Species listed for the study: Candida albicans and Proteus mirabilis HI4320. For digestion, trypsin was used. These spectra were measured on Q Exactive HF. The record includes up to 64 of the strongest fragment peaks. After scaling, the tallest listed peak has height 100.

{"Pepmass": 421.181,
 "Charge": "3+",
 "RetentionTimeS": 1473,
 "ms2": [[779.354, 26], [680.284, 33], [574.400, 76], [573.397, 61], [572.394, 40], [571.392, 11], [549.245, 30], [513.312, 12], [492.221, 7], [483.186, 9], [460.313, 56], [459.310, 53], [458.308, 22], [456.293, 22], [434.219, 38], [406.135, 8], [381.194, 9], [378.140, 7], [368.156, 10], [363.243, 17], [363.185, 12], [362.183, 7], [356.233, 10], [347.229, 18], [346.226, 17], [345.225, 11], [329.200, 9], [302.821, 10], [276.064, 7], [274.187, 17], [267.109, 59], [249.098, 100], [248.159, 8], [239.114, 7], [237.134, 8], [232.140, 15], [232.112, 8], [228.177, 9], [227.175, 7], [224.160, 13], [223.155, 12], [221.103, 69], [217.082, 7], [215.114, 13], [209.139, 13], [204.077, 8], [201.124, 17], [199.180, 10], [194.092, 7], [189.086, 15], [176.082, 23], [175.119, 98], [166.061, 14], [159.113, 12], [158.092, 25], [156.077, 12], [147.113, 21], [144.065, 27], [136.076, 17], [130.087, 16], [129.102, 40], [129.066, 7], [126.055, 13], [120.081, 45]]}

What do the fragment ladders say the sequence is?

The precursor at m/z 421.181 with charge 3+ has a neutral mass of 1260.521 Da.

The y series is read from the C-terminus and starts from water plus a proton (19.018):
y1 175.119: +156.101 = R
y2 274.187: +99.068 = V
y3 434.219: +160.032 = C(+57.02)
y4 549.245: +115.026 = D
y5 680.284: +131.039 = M
y6 779.354: +99.070 = V
Gap between the last y ion and the whole peptide (MH+): 482.17 = a gap, not read here

b series | from N-terminus | start H+ (1.007):
b2 217.082: +216.075 = a gap that may be D + T, or E + S (this step gives no order)
b4 483.186: +266.104 = a gap that may be E + H (this step gives no order)

Partial sequence: (216.075 Da)(266.104 Da)VMDC[Carbamidomethyl]VR.

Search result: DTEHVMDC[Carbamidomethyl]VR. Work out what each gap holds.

Gap 216.075 -> DT (216.075)
Gap 266.104 -> EH (266.102)
Peptide mass: 1260.523 Da (calculated).

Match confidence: 99%
Peaks accounted for: y1-NH3 = 158.092, y1 = 175.119, a2 = 189.086, b2 = 217.082, y2 = 274.187, internal-TEH = 368.156, y3 = 434.219, b4 = 483.186, y4 = 549.245, y5 = 680.284, y6 = 779.354